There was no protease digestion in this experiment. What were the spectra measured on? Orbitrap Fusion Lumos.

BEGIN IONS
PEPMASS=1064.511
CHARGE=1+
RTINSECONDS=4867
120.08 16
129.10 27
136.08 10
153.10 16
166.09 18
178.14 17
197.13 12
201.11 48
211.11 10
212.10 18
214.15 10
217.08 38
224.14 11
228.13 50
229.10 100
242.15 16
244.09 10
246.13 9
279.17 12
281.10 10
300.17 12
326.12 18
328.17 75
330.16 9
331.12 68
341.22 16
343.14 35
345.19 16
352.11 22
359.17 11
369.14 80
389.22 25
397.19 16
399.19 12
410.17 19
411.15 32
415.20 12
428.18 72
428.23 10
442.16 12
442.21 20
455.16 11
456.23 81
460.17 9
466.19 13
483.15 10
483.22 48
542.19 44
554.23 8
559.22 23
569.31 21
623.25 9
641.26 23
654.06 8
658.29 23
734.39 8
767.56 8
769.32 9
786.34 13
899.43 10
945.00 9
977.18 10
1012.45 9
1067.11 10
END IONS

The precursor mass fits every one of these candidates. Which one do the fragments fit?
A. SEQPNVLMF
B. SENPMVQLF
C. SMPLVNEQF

Answer: B
Counting the matched b and y ions gives 3 for A, 10 for B and 2 for C.

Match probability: 99%
Annotated peaks: 166.09 y1 | 279.17 y2 | 734.39 y6 | 217.08 b2 | 331.12 b3 | 428.18 b4 | 559.22 b5 | 658.29 b6 | 786.34 b7 | 899.43 b8 | 389.22 y3-H2O | 410.17 b4-H2O | 411.15 b4-NH3 | 542.19 b5-NH3 | 641.26 b6-NH3 | 769.32 b7-NH3 | 328.17 internal PMV | 341.22 internal VQL | 343.14 internal NPM | 359.17 internal MVQ | 442.21 internal NPMV | 456.23 internal PMVQ | 569.31 internal PMVQL | 120.08 immonium F